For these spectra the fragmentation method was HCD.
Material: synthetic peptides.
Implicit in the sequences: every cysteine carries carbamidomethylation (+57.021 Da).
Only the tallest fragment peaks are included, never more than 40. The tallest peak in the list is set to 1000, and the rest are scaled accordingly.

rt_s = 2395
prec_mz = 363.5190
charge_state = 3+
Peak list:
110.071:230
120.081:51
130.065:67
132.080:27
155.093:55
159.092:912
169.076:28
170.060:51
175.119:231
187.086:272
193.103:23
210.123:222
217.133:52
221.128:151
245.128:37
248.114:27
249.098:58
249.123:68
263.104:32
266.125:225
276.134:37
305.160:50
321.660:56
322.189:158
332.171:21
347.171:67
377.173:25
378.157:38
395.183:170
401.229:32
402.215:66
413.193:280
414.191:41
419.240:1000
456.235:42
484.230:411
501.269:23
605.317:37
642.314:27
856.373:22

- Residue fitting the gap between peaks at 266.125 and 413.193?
  Observed 147.068, residue mass 147.068, matched to phenylalanine (F).

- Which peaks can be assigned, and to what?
  * 419.240 = y3
* 159.092 = Imm-W
* 484.230 = b4
* 413.193 = b3
* 175.119 = y1
* 110.071 = Imm-H
* 266.125 = b2
* 210.123 = y3^2
* 395.183 = b3-H2O
* 322.189 = y2
* 347.171 = int(QFA)
* 402.215 = y3-NH3
* 249.098 = b2-NH3
* 217.133 = int(PF-CO)
* 120.081 = Imm-F
* 305.160 = y2-NH3
* 456.235 = a4
* 245.128 = int(PF)
* 276.134 = int(QF)
* 605.317 = y4
* 401.229 = y3-H2O
* 248.114 = b2-H2O

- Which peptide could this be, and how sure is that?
  HQFAWPFR (0.99)

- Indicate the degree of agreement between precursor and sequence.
  m/z (calc) = 363.5190; error = 0.0 ppm.

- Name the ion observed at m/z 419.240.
  The m/z 419.240 peak is y3, meaning the last 3 residues (PFR), charge 1+.

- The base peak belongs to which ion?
  The ion y3 gives the peak at m/z 419.240; it corresponds to the last 3 residues (PFR), charge 1+.

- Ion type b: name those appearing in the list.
  b2, b3 and b4.